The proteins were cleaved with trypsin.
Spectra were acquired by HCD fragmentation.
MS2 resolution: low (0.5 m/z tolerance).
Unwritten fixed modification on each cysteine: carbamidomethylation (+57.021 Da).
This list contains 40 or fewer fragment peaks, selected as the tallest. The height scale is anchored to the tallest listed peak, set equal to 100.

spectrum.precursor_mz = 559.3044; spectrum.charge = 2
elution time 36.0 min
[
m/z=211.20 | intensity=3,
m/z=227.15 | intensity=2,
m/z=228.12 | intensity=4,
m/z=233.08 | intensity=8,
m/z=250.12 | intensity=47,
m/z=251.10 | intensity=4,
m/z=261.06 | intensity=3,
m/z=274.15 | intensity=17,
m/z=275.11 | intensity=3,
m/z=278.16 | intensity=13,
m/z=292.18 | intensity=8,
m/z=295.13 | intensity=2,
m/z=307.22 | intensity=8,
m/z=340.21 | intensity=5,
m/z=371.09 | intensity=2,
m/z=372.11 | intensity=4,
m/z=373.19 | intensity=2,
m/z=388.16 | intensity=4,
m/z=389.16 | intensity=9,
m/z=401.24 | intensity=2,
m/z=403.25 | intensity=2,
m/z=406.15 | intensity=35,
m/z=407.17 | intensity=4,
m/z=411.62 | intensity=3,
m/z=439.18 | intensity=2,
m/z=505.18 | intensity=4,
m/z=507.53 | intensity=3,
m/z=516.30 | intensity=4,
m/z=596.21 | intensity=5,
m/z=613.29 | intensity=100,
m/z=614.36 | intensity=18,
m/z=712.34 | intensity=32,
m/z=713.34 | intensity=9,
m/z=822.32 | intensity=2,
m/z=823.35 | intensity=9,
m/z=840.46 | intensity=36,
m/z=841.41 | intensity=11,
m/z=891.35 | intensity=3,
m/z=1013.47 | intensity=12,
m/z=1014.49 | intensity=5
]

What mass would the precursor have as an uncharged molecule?
1116.594 Da, where the mass equals 2 times (m/z − 1.00728).

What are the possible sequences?
NYQVPLEVR (confidence 99%)

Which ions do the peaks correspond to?
m/z 250.12: a2+
m/z 261.06: b2-NH3+
m/z 274.15: y2+
m/z 278.16: b2+
m/z 307.22: y5++
m/z 388.16: b3-H2O+
m/z 389.16: b3-NH3+
m/z 403.25: y3+
m/z 406.15: b3+
m/z 407.17: b3+ M+1
m/z 505.18: b4+
m/z 516.30: y4+
m/z 596.21: y5-NH3+
m/z 613.29: y5+
m/z 614.36: y5+ M+1
m/z 712.34: y6+
m/z 713.34: y6+ M+1
m/z 823.35: y7-NH3+
m/z 840.46: y7+
m/z 841.41: y7+ M+1